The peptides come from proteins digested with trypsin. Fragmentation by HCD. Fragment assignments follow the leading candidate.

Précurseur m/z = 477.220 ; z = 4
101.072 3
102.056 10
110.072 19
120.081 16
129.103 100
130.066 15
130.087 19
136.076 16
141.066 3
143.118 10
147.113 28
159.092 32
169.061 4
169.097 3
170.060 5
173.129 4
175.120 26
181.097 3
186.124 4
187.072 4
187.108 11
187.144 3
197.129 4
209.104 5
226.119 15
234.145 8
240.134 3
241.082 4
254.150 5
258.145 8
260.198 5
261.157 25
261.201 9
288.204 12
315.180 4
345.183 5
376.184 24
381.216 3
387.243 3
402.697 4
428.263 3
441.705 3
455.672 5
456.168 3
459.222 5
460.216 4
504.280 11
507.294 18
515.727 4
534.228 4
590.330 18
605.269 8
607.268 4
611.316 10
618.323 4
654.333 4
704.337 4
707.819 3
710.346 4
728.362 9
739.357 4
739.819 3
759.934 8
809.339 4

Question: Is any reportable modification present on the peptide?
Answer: Yes. Reportable: oxidation on M6 and deamidation on N14.

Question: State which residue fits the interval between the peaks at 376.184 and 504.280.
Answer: The step is 128.096; lysine (K) has residue mass 128.095 and matches it.

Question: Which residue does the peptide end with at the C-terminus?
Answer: Lysine, K.

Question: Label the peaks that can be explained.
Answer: a1 = 102.06, y1-H2O = 129.10, y1-NH3 = 130.09, y1 = 147.11, immonium W = 159.09, b2-H2O = 169.06, y2-H2O = 186.12, b2 = 187.07, y2-NH3 = 187.11, b5-H2O^2+ = 254.15, y3 = 261.16, y7^2+ = 345.18, y4 = 376.18, y8^2+ = 402.70, y9^2+ = 460.22, y5 = 504.28, b5-H2O = 507.29, y10-H2O^2+ = 515.73, y6 = 618.32, b6-H2O = 654.33, y13-CH4SO^2+ = 707.82, y13^2+ = 739.82

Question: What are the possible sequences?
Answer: EGIKPM[Oxidation]WEDDANKN[Deamidated]GGK - 0.95